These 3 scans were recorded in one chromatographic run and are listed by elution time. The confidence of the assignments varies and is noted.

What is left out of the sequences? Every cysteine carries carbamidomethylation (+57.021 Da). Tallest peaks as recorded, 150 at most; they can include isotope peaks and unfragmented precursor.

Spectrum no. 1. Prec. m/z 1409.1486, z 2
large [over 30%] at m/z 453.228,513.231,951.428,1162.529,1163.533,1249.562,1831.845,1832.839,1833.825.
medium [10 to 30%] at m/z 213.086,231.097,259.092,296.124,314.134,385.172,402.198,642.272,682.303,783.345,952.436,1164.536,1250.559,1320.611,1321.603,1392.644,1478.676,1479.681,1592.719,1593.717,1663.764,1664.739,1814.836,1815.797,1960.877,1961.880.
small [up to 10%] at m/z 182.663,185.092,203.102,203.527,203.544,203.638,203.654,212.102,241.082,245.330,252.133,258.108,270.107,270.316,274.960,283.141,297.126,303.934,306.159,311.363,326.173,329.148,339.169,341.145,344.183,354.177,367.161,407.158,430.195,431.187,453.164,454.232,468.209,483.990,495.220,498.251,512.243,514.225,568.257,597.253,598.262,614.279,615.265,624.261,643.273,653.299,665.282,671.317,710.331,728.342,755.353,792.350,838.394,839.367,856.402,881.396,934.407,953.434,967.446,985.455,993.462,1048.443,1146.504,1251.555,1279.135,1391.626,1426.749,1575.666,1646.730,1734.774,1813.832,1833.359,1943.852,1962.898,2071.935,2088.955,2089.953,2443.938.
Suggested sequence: TELPDTAQEPAANSAASPNPATNDFMR at M+1 (prob. 99%)
Cleavages seen: 19 of 26
Order not fixed by the main ion series: T1-E2, P4-A7, P18-N19, P20-A21, M26-R27
Peak identities: 185.092 -> int SP | 203.102 -> a2+ | 212.102 -> int PN | 213.086 -> b2-H2O+ | 231.097 -> b2+ | 258.108 -> int QE | 283.141 -> int NPA | 296.124 -> int PDT-H2O | 297.126 -> int PDT-H2O M+1 | 306.159 -> y2+ | 314.134 -> int PDT | 326.173 -> b3-H2O+ | 329.148 -> int AQE | 344.183 -> b3+ | 354.177 -> int PAAN | 385.172 -> int PDTA | 430.195 -> int TAQE | 453.228 -> y3+ | 454.232 -> y3+ M+1 | 512.243 -> int PAANSA | 513.231 -> int PDTAQ | 568.257 -> y4+ | 642.272 -> int PDTAQE | 643.273 -> int PDTAQE M+1 | 665.282 -> y5-NH3+ | 682.303 -> y5+ | 710.331 -> b7-H2O+ | 728.342 -> b7+ | 783.345 -> y6+ | 838.394 -> b8-H2O+ | 839.367 -> b8-NH3+ | 856.402 -> b8+ | 934.407 -> y8-NH3+ | 951.428 -> y8+ | 952.436 -> y8+ M+1 | 953.434 -> y8+ M+2 | 967.446 -> b9-H2O+ | 985.455 -> b9+ | 1048.443 -> y9-NH3+ | 1162.529 -> y10+ | 1163.533 -> y10+ M+1 | 1164.536 -> y10+ M+2 | 1249.562 -> y11+ | 1250.559 -> y11+ M+1 | 1251.555 -> y11+ M+2 | 1320.611 -> y12+ | 1321.603 -> y12+ M+1 | 1391.626 -> y13+ | 1478.676 -> y14+ | 1479.681 -> y14+ M+1 | 1575.666 -> y15-NH3+ | 1592.719 -> y15+ | 1593.717 -> y15+ M+1 | 1646.730 -> y16-NH3+ | 1663.764 -> y16+ | 1734.774 -> y17+ | 1813.832 -> y18-H2O+ | 1814.836 -> y18-NH3+ | 1831.845 -> y18+ | 1832.839 -> y18+ M+1 | 1943.852 -> y19-NH3+ | 1960.877 -> y19+ | 1961.880 -> y19+ M+1 | 1962.898 -> y19+ M+2 | 2071.935 -> y20-NH3+ | 2088.955 -> y20+ | 2089.953 -> y20+ M+1

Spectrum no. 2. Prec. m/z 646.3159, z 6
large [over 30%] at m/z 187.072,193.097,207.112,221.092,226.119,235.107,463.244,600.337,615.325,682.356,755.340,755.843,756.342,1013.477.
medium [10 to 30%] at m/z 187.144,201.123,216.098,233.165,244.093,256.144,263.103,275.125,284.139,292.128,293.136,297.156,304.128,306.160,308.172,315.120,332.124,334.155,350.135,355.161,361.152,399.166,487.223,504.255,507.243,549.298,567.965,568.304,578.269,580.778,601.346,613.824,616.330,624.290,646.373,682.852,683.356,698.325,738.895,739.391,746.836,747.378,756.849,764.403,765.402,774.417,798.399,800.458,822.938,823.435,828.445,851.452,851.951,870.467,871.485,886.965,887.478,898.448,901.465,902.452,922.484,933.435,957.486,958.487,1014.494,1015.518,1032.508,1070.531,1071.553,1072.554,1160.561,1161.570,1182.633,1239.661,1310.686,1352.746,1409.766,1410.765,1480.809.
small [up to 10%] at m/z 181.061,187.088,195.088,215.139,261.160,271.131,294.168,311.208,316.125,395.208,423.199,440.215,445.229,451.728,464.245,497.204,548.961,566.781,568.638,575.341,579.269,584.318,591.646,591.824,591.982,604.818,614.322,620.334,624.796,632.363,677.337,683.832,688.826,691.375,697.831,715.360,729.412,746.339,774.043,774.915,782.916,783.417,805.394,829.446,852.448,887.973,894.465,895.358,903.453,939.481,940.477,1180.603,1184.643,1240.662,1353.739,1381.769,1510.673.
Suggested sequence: SQDRKPWDFSFDIGEGYAAGPAIHRPAPGAVDLGHH at M+1 (prob. 99%)
Cleavages seen: 25 of 35
Order not fixed by the main ion series: S1-Q2, D3-R4, P6-W7, I13-G16, P26-A27, G29-A30, L33-G34
Peak identities: 216.098 -> b2+ | 226.119 -> int AGP | 235.107 -> b4-H2O++ | 244.093 -> int GEG | 275.125 -> y2-H2O+ | 292.128 -> int GYA | 293.136 -> y2+ | 297.156 -> int AAGP | 308.172 -> int LGH | 332.124 -> int DFS-H2O | 350.135 -> int DFS | 399.166 -> int PWD | 423.199 -> int DLGH | 440.215 -> int PGAVD | 445.229 -> y4-H2O+ | 451.728 -> y9++ | 463.244 -> y4+ | 464.245 -> y4+ M+1 | 487.223 -> b4+ | 497.204 -> int DFSF | 507.243 -> b8++ | 548.961 -> y16+++ | 549.298 -> y16+++ M+1 | 567.965 -> y17+++ | 568.304 -> y17+++ M+1 | 568.638 -> y17+++ M+2 | 575.341 -> int PAIHR | 578.269 -> y5+ | 579.269 -> y5+ M+1 | 580.778 -> b9++ | 591.646 -> y18+++ | 591.982 -> y18+++ M+1 | 604.818 -> y12-H2O++ | 613.824 -> y12++ | 614.322 -> y12++ M+1 | 615.325 -> b5+ | 616.330 -> b5+ M+1 | 624.290 -> b10++ | 624.796 -> b10++ M+1 | 677.337 -> y6+ | 682.356 -> y13++ | 682.852 -> y13++ M+1 | 683.356 -> y13++ M+2 | 688.826 -> b11-H2O++ | 697.831 -> b11++ | 738.895 -> y14++ | 739.391 -> y14++ M+1 | 746.339 -> b12-H2O++ | 746.836 -> b12-NH3++ | 755.340 -> b12++ | 755.843 -> b12++ M+1 | 756.342 -> b12++ M+2 | 756.849 -> b12++ M+3 | 765.402 -> y15-H2O++ | 774.417 -> y15++ | 774.915 -> y15++ M+1 | 805.394 -> y8+ | 822.938 -> y16++ | 823.435 -> y16++ M+1 | 851.452 -> y17++ | 851.951 -> y17++ M+1 | 852.448 -> y17++ M+2 | 886.965 -> y18++ | 898.448 -> b7+ | 902.452 -> y9+ | 903.453 -> y9+ M+1 | 922.484 -> y19++ | 933.435 -> b16++ | 1013.477 -> b8+ | 1070.531 -> y11+ | 1160.561 -> b9+ | 1161.570 -> b9+ M+1

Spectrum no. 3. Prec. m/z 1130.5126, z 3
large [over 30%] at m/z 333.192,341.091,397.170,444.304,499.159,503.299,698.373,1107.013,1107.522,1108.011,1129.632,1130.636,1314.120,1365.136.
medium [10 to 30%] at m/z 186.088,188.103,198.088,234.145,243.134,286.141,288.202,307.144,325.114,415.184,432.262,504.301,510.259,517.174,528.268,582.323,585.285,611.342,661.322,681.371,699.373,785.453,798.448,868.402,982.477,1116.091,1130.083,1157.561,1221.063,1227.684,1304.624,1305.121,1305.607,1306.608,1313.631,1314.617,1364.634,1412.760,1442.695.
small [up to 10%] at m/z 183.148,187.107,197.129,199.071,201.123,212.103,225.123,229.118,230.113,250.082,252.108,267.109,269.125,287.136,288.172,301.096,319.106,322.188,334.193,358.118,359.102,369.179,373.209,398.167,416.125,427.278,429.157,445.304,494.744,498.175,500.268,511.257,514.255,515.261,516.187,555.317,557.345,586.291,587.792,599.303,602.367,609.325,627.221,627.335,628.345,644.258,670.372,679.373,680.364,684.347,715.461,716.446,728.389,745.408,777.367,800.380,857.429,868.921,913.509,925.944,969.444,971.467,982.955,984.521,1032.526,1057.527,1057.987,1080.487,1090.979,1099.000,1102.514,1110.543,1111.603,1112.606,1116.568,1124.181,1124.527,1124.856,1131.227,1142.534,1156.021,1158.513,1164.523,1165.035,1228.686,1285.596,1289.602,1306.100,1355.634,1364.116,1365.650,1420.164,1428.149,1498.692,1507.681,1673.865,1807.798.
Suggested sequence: QSCGTQTGQIDSYINHNYFWNEWDLRR at M+1 (prob. 70%); alternatively QSCGTQTGQ[+0.9840]IDSYINHNYFWNEWDLRR (prob. 20%)
Deamidation and a 13C precursor both add about 1 Da.
Peak identities (top candidate): 188.103 -> a2+ | 198.088 -> b2-H2O+ | 199.071 -> b2-NH3+ | 301.096 -> int CGT-H2O | 319.106 -> int CGT | 358.118 -> b3-H2O+ | 359.102 -> b3-NH3+ | 373.209 -> y5++ | 416.125 -> b4-NH3+ | 427.278 -> y3-NH3+ | 444.304 -> y3+ | 445.304 -> y3+ M+1 | 494.744 -> y7++ | 516.187 -> b5-H2O+ | 517.174 -> b5-NH3+ | 587.792 -> y8++ | 661.322 -> y9++ | 728.389 -> y5-NH3+ | 745.408 -> y5+ | 857.429 -> y6-NH3+ | 868.402 -> y12++ | 971.467 -> y7-NH3+ | 1107.013 -> y16++ | 1107.522 -> y16++ M+1 | 1124.181 -> parent-H2O+++ | 1156.021 -> y17-NH3++ | 1157.561 -> y8-NH3+ | 1164.523 -> y17++ | 1221.063 -> y18++ | 1304.624 -> y9-NH3+ | 1313.631 -> y20++ | 1355.634 -> y21-NH3++ | 1364.116 -> y21++ | 1428.149 -> y22++ | 1498.692 -> y24-NH3++

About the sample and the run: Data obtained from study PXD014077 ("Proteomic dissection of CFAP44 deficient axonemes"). This one is from Leishmania mexicana MHOM/GT/2001/U1103. Experimental condition: strain: MHOM/GT/2001/U1103 Cas9 T7; material: flagellar skeletons (axonemes) of promastigotes; genotype: parental (Cas9 T7); extract: detergent- and salt-insoluble flagellar skeleton fraction. Digested with trypsin. Spectra were recorded on Q Exactive using HCD fragmentation.